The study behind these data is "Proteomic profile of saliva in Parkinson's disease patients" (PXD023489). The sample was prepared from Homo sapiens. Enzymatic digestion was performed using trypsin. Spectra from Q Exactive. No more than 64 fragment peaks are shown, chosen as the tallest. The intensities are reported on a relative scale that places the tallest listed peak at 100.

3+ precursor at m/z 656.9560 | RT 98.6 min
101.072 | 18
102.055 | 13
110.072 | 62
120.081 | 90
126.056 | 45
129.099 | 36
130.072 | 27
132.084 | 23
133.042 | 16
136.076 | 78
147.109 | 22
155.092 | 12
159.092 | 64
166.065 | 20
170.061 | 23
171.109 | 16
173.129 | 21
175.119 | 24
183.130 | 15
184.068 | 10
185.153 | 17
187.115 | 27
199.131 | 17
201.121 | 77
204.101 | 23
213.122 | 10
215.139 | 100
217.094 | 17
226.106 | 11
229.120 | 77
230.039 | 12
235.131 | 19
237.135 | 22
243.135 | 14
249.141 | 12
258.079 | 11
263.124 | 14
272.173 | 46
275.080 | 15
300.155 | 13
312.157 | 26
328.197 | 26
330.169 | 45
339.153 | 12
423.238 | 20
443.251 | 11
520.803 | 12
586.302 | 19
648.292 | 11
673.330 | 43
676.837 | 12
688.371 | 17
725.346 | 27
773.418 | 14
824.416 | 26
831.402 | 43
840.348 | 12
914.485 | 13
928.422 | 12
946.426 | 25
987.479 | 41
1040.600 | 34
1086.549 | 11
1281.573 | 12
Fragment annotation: 110.072: H immonium; 120.081: F immonium; 136.076: Y immonium; 159.092: W immonium; 175.119: y1; 423.238: y3; 586.302: y4; 673.330: y5; 831.402: y7; 928.422: y8-H2O; 946.426: y8; 1281.573: y11
Sequences that fit: {"WGGSHYSTFDGTSYTFR": 0.90}
Calculated monoisotopic mass: 1967.8438 Da | Cleavages seen: 7 of 16 | Source protein: Mucin-5B (MUC5B, Q9HC84) | Precursor neutral mass: 1967.846 Da | Specificity: one end was not made by the enzyme | Stretches of unproven order: W1-Y6, S7-F9, G11-T12, T15-F16